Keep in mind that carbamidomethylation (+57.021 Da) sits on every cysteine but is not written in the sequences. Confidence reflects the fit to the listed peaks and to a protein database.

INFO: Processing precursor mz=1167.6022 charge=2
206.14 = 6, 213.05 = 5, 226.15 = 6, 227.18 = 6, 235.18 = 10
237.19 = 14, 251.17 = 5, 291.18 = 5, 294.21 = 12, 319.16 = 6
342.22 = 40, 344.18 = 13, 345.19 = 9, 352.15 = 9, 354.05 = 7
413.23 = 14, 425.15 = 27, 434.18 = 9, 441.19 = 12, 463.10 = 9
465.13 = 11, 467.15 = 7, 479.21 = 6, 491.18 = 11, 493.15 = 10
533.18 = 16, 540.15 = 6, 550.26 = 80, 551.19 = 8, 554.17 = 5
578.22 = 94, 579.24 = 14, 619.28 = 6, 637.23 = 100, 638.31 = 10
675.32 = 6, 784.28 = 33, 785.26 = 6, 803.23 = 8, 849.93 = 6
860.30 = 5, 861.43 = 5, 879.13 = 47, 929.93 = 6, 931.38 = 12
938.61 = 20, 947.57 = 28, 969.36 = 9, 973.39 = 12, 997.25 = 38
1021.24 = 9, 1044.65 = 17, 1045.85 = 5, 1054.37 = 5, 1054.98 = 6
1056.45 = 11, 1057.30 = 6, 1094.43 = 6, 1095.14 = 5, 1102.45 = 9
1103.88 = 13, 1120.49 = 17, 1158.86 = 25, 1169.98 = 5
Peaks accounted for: y2 +FK at 294.21 | y3 +M at 425.15 | y4 +D at 540.15 | y5 +P at 637.23 | y6 +F at 784.28 | y8 +GK at 969.36 | y9 +S at 1056.45 | y16(2+) at 879.13 | y17(2+) +H at 947.57 | y18(2+) +V at 997.25 | y19(2+) +D at 1054.37 | b2 +LL at 227.18 | b3 +D at 342.22 | b4 +V at 441.19 | b5 +H at 578.22 | b6 +P at 675.32 | b7 +Q at 803.23 | b8 +G at 860.30 | b9 +A at 931.38 | b10 +I at 1044.65 | b20(2+) at 1094.43 | y5-H2O at 619.28 | a4 at 413.23 | a5 at 550.26 | parent-H2O(2+) at 1158.86 | b5+i at 579.24 | y5+i at 638.31 | y9+i at 1057.30
Interpretation: LLDVHPQGAISFSGKFPDMFK
P(correct): 99%
Elemental formula: C109H164N26O29S
Calculated monoisotopic mass: 2333.1878 Da
Error: +0.9 ppm
Matched intensity: 68%
Protein match: Iron-uptake system-binding protein (feuA, P40409)
Position in protein: 71-91
Observed mass: 2333.190 Da
Residues whose order the peaks leave open: S11-F12, G14-K15

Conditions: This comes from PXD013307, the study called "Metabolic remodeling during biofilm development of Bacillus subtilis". This one is from Bacillus subtilis subsp. subtilis NCIB 3610 = ATCC 6051 = DSM 10. Conditions of this sample: strain: NCIB 3610; material: pellicle biofilm cells; time: 32 h. Peptides were produced with trypsin as the protease. Method used for fragmentation: HCD. MS2 resolution: low (0.5 m/z tolerance).